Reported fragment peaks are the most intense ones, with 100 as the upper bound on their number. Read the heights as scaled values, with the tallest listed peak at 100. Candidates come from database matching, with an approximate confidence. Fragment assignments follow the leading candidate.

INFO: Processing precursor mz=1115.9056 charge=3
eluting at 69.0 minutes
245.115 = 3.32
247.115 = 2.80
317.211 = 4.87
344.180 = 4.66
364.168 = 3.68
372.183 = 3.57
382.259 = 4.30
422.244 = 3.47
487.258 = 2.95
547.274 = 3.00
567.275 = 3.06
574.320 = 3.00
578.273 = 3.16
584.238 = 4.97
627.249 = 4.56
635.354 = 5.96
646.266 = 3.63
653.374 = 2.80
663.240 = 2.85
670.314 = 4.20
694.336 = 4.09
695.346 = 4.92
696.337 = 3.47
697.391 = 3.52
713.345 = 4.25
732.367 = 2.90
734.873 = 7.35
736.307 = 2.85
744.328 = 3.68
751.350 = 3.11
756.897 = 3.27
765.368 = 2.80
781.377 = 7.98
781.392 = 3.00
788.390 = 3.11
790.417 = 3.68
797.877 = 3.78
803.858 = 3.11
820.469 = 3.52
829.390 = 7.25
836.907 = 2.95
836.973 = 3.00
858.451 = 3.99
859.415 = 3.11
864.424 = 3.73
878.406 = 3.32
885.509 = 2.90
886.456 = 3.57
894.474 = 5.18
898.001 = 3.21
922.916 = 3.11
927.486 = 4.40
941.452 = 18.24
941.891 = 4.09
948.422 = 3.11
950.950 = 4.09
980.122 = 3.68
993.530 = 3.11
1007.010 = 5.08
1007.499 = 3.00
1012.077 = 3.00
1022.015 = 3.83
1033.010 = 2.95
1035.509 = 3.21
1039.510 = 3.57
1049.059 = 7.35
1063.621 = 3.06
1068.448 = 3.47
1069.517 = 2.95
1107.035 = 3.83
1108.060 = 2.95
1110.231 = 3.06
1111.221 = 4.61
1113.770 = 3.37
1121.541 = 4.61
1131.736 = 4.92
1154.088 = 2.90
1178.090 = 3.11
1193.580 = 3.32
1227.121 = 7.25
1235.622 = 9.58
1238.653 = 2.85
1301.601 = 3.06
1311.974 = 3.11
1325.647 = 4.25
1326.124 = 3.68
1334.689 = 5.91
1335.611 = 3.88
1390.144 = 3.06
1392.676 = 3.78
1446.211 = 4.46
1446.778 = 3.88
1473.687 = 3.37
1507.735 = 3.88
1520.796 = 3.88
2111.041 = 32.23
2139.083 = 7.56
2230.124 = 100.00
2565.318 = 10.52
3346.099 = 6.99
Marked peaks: 547.27 y5, 694.34 y6, 695.35 b8-NH3, 781.38 y7, 788.39 b17-H2O^2+, 894.47 y8, 941.45 b20-NH3^2+, 993.53 y9, 1110.23 p-NH3^3+, 1235.62 y12, 1334.69 y13, 1446.21 y29^2+, 2111.04 b22, 2139.08 y21, 2565.32 b27
Rank 1: AVNGLGAEMVAGHSLGEFSALVANGVLSFDDGLK - 90%
Calculated monoisotopic mass: 3344.6711 Da | Precursor mass error: +7.1 ppm | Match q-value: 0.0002 | Species: Chryseobacterium nematophagum | Precursor neutral mass: 3344.695 Da

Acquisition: Species sampled: Chryseobacterium nematophagum. The sample: material: culture supernatant (secreted proteins); time: overnight culture; extract: TCA precipitation. For digestion, trypsin was used. Tandem mass spectra were obtained on timsTOF HT.